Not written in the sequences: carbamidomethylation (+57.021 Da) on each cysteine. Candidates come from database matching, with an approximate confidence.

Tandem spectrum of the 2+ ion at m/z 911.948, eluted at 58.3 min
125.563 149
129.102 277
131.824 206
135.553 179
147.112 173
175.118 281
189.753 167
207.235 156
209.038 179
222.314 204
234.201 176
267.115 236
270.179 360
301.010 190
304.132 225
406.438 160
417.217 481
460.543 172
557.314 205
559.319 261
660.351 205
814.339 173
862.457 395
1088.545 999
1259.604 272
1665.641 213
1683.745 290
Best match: LGVM[+15.9949]FGNPETTTGGNALK (confidence 0.90)
Modifications: oxidation on M4; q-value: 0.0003; Protein: Protein RecA (recA, A0A0K2GE94); Location: 201-218; Organism: Nitrospira moscoviensis; Precursor neutral mass: 1821.881 Da
What each peak is: 129.10 = y(1)-H2O, 147.11 = y(1), 270.18 = b(3), 304.13 = internal-GVM[+15.9949], 417.22 = b(4), 559.32 = y(6), 660.35 = y(7), 862.46 = y(9), 1088.55 = y(11), 1259.60 = y(13)

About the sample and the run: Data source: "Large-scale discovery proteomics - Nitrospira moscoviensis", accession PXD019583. Origin (species): Nitrospira moscoviensis. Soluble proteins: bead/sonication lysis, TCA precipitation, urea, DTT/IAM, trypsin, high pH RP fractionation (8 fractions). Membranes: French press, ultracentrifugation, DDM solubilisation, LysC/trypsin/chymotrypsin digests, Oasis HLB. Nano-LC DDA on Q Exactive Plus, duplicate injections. Recorded for this sample: run type: fraction series; strain: M-1; genome: NZ_CP011801.1; material: cells; medium: NOB mineral salts medium with nitrite; setting: membrane bioreactor, steady state; extract: soluble protein fraction, high pH reversed-phase fractionated; fraction: high pH fraction 6. The enzyme used for digestion was trypsin.